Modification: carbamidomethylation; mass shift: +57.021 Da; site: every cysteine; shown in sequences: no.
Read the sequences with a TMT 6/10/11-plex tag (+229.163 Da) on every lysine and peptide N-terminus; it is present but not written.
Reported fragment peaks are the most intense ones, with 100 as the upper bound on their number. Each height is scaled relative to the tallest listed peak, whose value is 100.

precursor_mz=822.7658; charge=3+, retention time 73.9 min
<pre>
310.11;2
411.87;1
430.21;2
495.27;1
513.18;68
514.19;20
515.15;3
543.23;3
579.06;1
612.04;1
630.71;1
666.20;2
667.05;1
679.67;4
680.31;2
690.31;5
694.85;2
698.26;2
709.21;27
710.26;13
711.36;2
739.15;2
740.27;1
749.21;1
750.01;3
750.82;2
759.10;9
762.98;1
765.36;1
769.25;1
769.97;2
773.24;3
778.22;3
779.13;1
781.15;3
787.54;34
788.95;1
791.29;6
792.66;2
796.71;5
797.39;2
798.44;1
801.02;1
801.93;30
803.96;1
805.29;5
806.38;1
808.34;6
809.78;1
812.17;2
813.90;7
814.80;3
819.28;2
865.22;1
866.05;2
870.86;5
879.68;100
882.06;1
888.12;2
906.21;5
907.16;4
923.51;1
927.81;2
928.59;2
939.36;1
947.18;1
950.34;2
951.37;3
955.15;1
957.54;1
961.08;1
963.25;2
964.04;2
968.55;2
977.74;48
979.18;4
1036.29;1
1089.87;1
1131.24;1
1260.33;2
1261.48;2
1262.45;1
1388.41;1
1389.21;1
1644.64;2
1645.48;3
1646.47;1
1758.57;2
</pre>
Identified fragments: 513.18 y(5); 514.19 y(5) iso1; 543.23 b(3); 690.31 b(4); 709.21 y(7); 710.26 y(7) iso1; 750.01 b(11)-H2O(2+); 759.10 b(11)(2+); 778.22 b(12)-H2O(2+); 781.15 y(15)(2+); 787.54 b(12)(2+); 791.29 a(5); 805.29 y(8)-NH3; 806.38 y(8)-NH3 iso1; 813.90 b(13)-H2O(2+); 879.68 b(14)(2+); 977.74 b(16)(2+); 1644.64 b(13); 1645.48 b(13) iso1
Call: AELFESPQEQQGALPVPGPSR, very strong, 99%
Elemental formula: C106[13C]4H173N28[15N]O35 | Calculated monoisotopic mass: 2465.2753 Da | Explained intensity: 69% | Bond coverage: 8 of 20 | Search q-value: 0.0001 | Measured neutral mass: 2465.276 Da

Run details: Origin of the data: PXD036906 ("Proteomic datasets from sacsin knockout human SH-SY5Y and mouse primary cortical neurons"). Sample species: Mus musculus. Protein cleavage by trypsin. Fragmentation was done with CID. Fragment m/z values are accurate only to about 0.5.